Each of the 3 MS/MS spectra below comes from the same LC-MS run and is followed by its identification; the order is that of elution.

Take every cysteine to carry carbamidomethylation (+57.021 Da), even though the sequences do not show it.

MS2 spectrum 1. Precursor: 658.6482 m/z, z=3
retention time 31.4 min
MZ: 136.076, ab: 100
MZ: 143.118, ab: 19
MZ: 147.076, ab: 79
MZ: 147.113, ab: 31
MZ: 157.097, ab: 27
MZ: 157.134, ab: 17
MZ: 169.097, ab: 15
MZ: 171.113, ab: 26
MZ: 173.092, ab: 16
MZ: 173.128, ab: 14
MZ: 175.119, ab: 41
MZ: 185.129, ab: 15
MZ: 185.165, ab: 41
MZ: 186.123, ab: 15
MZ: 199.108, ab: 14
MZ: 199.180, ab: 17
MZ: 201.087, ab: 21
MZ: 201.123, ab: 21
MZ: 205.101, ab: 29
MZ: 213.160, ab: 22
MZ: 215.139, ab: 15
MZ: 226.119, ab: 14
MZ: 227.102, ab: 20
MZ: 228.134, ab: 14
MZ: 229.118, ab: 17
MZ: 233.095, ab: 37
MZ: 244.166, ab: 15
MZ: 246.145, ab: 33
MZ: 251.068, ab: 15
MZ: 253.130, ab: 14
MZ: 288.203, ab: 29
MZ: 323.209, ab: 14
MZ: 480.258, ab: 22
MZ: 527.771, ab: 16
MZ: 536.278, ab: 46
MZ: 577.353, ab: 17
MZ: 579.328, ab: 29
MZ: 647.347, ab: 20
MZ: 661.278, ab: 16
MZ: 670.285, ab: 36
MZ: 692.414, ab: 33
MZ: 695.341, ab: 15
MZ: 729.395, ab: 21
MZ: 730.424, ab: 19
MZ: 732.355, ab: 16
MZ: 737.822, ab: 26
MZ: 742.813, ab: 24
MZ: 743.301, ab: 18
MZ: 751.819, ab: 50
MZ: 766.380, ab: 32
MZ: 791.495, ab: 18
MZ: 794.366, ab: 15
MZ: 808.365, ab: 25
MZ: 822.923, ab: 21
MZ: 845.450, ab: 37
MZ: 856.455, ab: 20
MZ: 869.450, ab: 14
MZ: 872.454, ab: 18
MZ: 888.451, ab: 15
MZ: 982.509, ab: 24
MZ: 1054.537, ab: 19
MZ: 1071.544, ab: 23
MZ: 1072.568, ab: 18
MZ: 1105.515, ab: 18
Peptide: HGGDNGDKTTPAMGYILVQ
Reliability: 90%
Monoisotopic mass: 1972.9313 Da | Share of listed intensity explained: 26% | Cleavages seen: 5 of 18 | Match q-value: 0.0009
Fragment assignments:
MZ: 136.076, ab: 100, ann: imm. Y
MZ: 143.118, ab: 19, ann: ?
MZ: 147.076, ab: 79, ann: y_1
MZ: 147.113, ab: 31, ann: ?
MZ: 157.097, ab: 27, ann: ?
MZ: 157.134, ab: 17, ann: ?
MZ: 169.097, ab: 15, ann: ?
MZ: 171.113, ab: 26, ann: ?
MZ: 173.092, ab: 16, ann: ?
MZ: 173.128, ab: 14, ann: ?
MZ: 175.119, ab: 41, ann: ?
MZ: 185.129, ab: 15, ann: ?
MZ: 185.165, ab: 41, ann: ?
MZ: 186.123, ab: 15, ann: ?
MZ: 199.108, ab: 14, ann: ?
MZ: 199.180, ab: 17, ann: ?
MZ: 201.087, ab: 21, ann: ?
MZ: 201.123, ab: 21, ann: ?
MZ: 205.101, ab: 29, ann: ?
MZ: 213.160, ab: 22, ann: ?
MZ: 215.139, ab: 15, ann: ?
MZ: 226.119, ab: 14, ann: ?
MZ: 227.102, ab: 20, ann: ?
MZ: 228.134, ab: 14, ann: y_2-18
MZ: 229.118, ab: 17, ann: y_2-17
MZ: 233.095, ab: 37, ann: ?
MZ: 244.166, ab: 15, ann: ?
MZ: 246.145, ab: 33, ann: y_2
MZ: 251.068, ab: 15, ann: ?
MZ: 253.130, ab: 14, ann: ?
MZ: 288.203, ab: 29, ann: ?
MZ: 323.209, ab: 14, ann: ?
MZ: 480.258, ab: 22, ann: ?
MZ: 527.771, ab: 16, ann: ?
MZ: 536.278, ab: 46, ann: ?
MZ: 577.353, ab: 17, ann: ?
MZ: 579.328, ab: 29, ann: ?
MZ: 647.347, ab: 20, ann: ?
MZ: 661.278, ab: 16, ann: b_14-18(2+)
MZ: 670.285, ab: 36, ann: b_14(2+)
MZ: 692.414, ab: 33, ann: ?
MZ: 695.341, ab: 15, ann: ?
MZ: 729.395, ab: 21, ann: ?
MZ: 730.424, ab: 19, ann: ?
MZ: 732.355, ab: 16, ann: ?
MZ: 737.822, ab: 26, ann: ?
MZ: 742.813, ab: 24, ann: b_15-18(2+)
MZ: 743.301, ab: 18, ann: b_15-17(2+)
MZ: 751.819, ab: 50, ann: b_15(2+)
MZ: 766.380, ab: 32, ann: ?
MZ: 791.495, ab: 18, ann: ?
MZ: 794.366, ab: 15, ann: ?
MZ: 808.365, ab: 25, ann: b_16(2+)
MZ: 822.923, ab: 21, ann: ?
MZ: 845.450, ab: 37, ann: ?
MZ: 856.455, ab: 20, ann: ?
MZ: 869.450, ab: 14, ann: ?
MZ: 872.454, ab: 18, ann: ?
MZ: 888.451, ab: 15, ann: ?
MZ: 982.509, ab: 24, ann: ?
MZ: 1054.537, ab: 19, ann: ?
MZ: 1071.544, ab: 23, ann: ?
MZ: 1072.568, ab: 18, ann: ?
MZ: 1105.515, ab: 18, ann: ?

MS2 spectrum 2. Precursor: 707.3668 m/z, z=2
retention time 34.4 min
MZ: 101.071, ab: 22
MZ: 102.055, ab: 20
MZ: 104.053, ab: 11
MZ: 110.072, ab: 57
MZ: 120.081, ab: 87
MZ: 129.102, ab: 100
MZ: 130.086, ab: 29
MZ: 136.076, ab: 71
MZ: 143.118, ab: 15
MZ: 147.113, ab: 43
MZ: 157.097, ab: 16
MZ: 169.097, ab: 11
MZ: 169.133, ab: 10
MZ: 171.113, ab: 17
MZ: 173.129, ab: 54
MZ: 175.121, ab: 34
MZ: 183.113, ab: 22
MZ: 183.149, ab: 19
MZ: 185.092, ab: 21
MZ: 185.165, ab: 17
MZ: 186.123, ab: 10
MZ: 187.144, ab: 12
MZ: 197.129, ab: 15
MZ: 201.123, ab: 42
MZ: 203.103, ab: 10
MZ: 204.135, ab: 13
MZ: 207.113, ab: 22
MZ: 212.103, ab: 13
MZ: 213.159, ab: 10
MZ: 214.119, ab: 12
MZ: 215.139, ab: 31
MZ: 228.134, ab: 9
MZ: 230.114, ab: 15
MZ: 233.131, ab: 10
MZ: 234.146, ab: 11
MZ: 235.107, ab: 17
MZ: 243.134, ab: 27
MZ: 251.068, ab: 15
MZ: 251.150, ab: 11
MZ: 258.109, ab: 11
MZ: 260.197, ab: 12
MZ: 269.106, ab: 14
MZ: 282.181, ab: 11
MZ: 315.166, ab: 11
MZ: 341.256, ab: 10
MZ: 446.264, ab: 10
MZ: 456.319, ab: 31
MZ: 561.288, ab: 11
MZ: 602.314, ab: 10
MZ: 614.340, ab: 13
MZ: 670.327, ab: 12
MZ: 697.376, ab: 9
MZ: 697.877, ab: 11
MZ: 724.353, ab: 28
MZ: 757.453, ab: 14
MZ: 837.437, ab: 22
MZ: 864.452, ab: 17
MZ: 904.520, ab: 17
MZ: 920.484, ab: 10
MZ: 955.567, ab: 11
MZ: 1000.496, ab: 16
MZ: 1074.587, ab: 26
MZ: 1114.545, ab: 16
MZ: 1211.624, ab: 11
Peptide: TTSGYFSVDPVLK
Reliability: 99%
Monoisotopic mass: 1412.7187 Da | Share of listed intensity explained: 34% | Cleavages seen: 6 of 12 | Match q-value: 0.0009
Fragment assignments:
MZ: 101.071, ab: 22, ann: ?
MZ: 102.055, ab: 20, ann: ?
MZ: 104.053, ab: 11, ann: ?
MZ: 110.072, ab: 57, ann: ?
MZ: 120.081, ab: 87, ann: imm. F
MZ: 129.102, ab: 100, ann: y_1-18
MZ: 130.086, ab: 29, ann: y_1-17
MZ: 136.076, ab: 71, ann: imm. Y
MZ: 143.118, ab: 15, ann: ?
MZ: 147.113, ab: 43, ann: y_1
MZ: 157.097, ab: 16, ann: ?
MZ: 169.097, ab: 11, ann: ?
MZ: 169.133, ab: 10, ann: ?
MZ: 171.113, ab: 17, ann: ?
MZ: 173.129, ab: 54, ann: ?
MZ: 175.121, ab: 34, ann: ?
MZ: 183.113, ab: 22, ann: ?
MZ: 183.149, ab: 19, ann: ?
MZ: 185.092, ab: 21, ann: b_2-18
MZ: 185.165, ab: 17, ann: ?
MZ: 186.123, ab: 10, ann: ?
MZ: 187.144, ab: 12, ann: ?
MZ: 197.129, ab: 15, ann: ?
MZ: 201.123, ab: 42, ann: ?
MZ: 203.103, ab: 10, ann: b_2
MZ: 204.135, ab: 13, ann: ?
MZ: 207.113, ab: 22, ann: ?
MZ: 212.103, ab: 13, ann: ?
MZ: 213.159, ab: 10, ann: ?
MZ: 214.119, ab: 12, ann: ?
MZ: 215.139, ab: 31, ann: ?
MZ: 228.134, ab: 9, ann: ?
MZ: 230.114, ab: 15, ann: ?
MZ: 233.131, ab: 10, ann: ?
MZ: 234.146, ab: 11, ann: ?
MZ: 235.107, ab: 17, ann: ?
MZ: 243.134, ab: 27, ann: ?
MZ: 251.068, ab: 15, ann: ?
MZ: 251.150, ab: 11, ann: ?
MZ: 258.109, ab: 11, ann: ?
MZ: 260.197, ab: 12, ann: y_2
MZ: 269.106, ab: 14, ann: ?
MZ: 282.181, ab: 11, ann: ?
MZ: 315.166, ab: 11, ann: ?
MZ: 341.256, ab: 10, ann: y_3-18
MZ: 446.264, ab: 10, ann: ?
MZ: 456.319, ab: 31, ann: y_4
MZ: 561.288, ab: 11, ann: ?
MZ: 602.314, ab: 10, ann: ?
MZ: 614.340, ab: 13, ann: ?
MZ: 670.327, ab: 12, ann: ?
MZ: 697.376, ab: 9, ann: ?
MZ: 697.877, ab: 11, ann: ?
MZ: 724.353, ab: 28, ann: ?
MZ: 757.453, ab: 14, ann: y_7
MZ: 837.437, ab: 22, ann: ?
MZ: 864.452, ab: 17, ann: ?
MZ: 904.520, ab: 17, ann: y_8
MZ: 920.484, ab: 10, ann: ?
MZ: 955.567, ab: 11, ann: ?
MZ: 1000.496, ab: 16, ann: ?
MZ: 1074.587, ab: 26, ann: ?
MZ: 1114.545, ab: 16, ann: ?
MZ: 1211.624, ab: 11, ann: y_11

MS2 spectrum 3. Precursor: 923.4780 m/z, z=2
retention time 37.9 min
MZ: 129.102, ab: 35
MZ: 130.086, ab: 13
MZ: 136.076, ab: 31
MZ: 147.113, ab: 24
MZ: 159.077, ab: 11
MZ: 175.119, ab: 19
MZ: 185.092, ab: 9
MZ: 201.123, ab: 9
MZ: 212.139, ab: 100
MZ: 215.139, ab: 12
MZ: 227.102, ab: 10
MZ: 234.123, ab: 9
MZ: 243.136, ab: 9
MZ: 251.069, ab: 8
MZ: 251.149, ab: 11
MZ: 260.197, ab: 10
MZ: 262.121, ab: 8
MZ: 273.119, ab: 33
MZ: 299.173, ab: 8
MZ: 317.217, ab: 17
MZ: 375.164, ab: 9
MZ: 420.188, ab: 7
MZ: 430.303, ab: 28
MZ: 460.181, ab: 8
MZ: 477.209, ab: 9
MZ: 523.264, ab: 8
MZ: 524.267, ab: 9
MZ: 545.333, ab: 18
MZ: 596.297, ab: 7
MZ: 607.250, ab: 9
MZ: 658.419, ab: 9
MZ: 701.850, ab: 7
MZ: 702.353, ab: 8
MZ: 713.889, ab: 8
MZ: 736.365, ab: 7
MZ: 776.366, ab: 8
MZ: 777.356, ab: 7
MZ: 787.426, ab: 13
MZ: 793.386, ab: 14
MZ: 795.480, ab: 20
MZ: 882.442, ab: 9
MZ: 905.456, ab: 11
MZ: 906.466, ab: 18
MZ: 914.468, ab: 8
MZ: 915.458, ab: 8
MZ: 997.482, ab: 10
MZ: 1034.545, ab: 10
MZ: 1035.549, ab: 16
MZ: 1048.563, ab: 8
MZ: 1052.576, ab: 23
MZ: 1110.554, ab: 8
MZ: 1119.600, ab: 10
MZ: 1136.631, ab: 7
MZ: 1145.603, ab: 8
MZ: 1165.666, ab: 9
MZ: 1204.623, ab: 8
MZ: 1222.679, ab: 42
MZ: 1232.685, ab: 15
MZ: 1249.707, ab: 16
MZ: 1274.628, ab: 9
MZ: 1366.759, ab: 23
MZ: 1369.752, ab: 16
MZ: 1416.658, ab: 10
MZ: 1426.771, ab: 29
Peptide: TGNFGFGIQEHIDLGIK
Reliability: 99%
Monoisotopic mass: 1844.9421 Da | Share of listed intensity explained: 51% | Cleavages seen: 14 of 16 | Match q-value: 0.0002
Fragment assignments:
MZ: 129.102, ab: 35, ann: y_1-18
MZ: 130.086, ab: 13, ann: y_1-17
MZ: 136.076, ab: 31, ann: ?
MZ: 147.113, ab: 24, ann: y_1
MZ: 159.077, ab: 11, ann: b_2
MZ: 175.119, ab: 19, ann: ?
MZ: 185.092, ab: 9, ann: ?
MZ: 201.123, ab: 9, ann: ?
MZ: 212.139, ab: 100, ann: ?
MZ: 215.139, ab: 12, ann: ?
MZ: 227.102, ab: 10, ann: ?
MZ: 234.123, ab: 9, ann: internal NF-28
MZ: 243.136, ab: 9, ann: ?
MZ: 251.069, ab: 8, ann: ?
MZ: 251.149, ab: 11, ann: internal HI
MZ: 260.197, ab: 10, ann: y_2
MZ: 262.121, ab: 8, ann: internal NF
MZ: 273.119, ab: 33, ann: b_3
MZ: 299.173, ab: 8, ann: internal GIQ
MZ: 317.217, ab: 17, ann: y_3
MZ: 375.164, ab: 9, ann: ?
MZ: 420.188, ab: 7, ann: b_4
MZ: 430.303, ab: 28, ann: y_4
MZ: 460.181, ab: 8, ann: b_5-17
MZ: 477.209, ab: 9, ann: b_5
MZ: 523.264, ab: 8, ann: ?
MZ: 524.267, ab: 9, ann: ?
MZ: 545.333, ab: 18, ann: y_5
MZ: 596.297, ab: 7, ann: ?
MZ: 607.250, ab: 9, ann: b_6-17
MZ: 658.419, ab: 9, ann: y_6
MZ: 701.850, ab: 7, ann: ?
MZ: 702.353, ab: 8, ann: ?
MZ: 713.889, ab: 8, ann: y_13(2+)
MZ: 736.365, ab: 7, ann: ?
MZ: 776.366, ab: 8, ann: b_8-18
MZ: 777.356, ab: 7, ann: b_8-17
MZ: 787.426, ab: 13, ann: y_14(2+)
MZ: 793.386, ab: 14, ann: ?
MZ: 795.480, ab: 20, ann: y_7
MZ: 882.442, ab: 9, ann: ?
MZ: 905.456, ab: 11, ann: ?
MZ: 906.466, ab: 18, ann: ?
MZ: 914.468, ab: 8, ann: precursor-18(2+)
MZ: 915.458, ab: 8, ann: ?
MZ: 997.482, ab: 10, ann: ?
MZ: 1034.545, ab: 10, ann: ?
MZ: 1035.549, ab: 16, ann: y_9-17
MZ: 1048.563, ab: 8, ann: ?
MZ: 1052.576, ab: 23, ann: y_9
MZ: 1110.554, ab: 8, ann: ?
MZ: 1119.600, ab: 10, ann: ?
MZ: 1136.631, ab: 7, ann: ?
MZ: 1145.603, ab: 8, ann: ?
MZ: 1165.666, ab: 9, ann: y_10
MZ: 1204.623, ab: 8, ann: ?
MZ: 1222.679, ab: 42, ann: y_11
MZ: 1232.685, ab: 15, ann: ?
MZ: 1249.707, ab: 16, ann: ?
MZ: 1274.628, ab: 9, ann: ?
MZ: 1366.759, ab: 23, ann: ?
MZ: 1369.752, ab: 16, ann: y_12
MZ: 1416.658, ab: 10, ann: b_13
MZ: 1426.771, ab: 29, ann: y_13

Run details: The sample was taken from Pocillopora acuta. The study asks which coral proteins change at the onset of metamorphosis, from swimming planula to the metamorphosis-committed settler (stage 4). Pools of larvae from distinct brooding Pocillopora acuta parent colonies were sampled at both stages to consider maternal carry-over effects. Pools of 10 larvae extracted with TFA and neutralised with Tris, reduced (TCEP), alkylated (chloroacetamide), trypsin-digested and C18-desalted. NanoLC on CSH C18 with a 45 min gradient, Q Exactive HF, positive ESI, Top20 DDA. Enzyme used for proteolysis: trypsin. These are HCD spectra acquired on Q Exactive HF.